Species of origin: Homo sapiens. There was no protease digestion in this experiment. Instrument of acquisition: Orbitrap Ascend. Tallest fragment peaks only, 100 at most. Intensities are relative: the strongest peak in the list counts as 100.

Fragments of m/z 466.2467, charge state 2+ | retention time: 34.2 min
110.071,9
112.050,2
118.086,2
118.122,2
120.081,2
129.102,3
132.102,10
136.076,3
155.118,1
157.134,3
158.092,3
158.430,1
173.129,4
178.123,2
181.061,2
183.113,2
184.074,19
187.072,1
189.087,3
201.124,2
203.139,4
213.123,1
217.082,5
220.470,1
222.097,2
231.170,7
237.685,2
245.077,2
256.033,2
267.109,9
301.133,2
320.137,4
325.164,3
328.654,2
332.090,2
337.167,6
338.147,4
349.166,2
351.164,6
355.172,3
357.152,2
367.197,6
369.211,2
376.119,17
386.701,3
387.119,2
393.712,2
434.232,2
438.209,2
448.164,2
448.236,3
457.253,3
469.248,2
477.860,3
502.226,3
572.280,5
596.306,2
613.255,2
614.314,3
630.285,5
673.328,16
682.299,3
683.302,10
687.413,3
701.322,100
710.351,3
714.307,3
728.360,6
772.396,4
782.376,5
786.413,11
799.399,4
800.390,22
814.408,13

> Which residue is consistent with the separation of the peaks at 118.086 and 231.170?
The distance between the peaks is 113.084, which fits the residue mass of leucine or isoleucine (L/I), 113.084.

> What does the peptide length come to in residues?
8 residues.

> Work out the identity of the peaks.
y1 118.086, a2 217.082, y2 231.170, b2 245.077, b6²⁺ 351.164, internal TRQA 457.253, b4 502.226, b5-NH3 613.255, b5 630.285, a6 673.328, y6 687.413, b6 701.322, a7 786.413, b7 814.408

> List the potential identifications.
DETRQAIV - firm

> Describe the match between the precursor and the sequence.
The error is +1.9 ppm relative to the theoretical m/z of 466.2458.

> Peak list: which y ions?
y1, y2 and y6.

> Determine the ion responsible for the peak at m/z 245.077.
The peak at m/z 245.077 is assigned to b2, which represents the first 2 residues (DE), charge 1+.

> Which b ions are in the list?
b2, b4, b5, b6 and b7.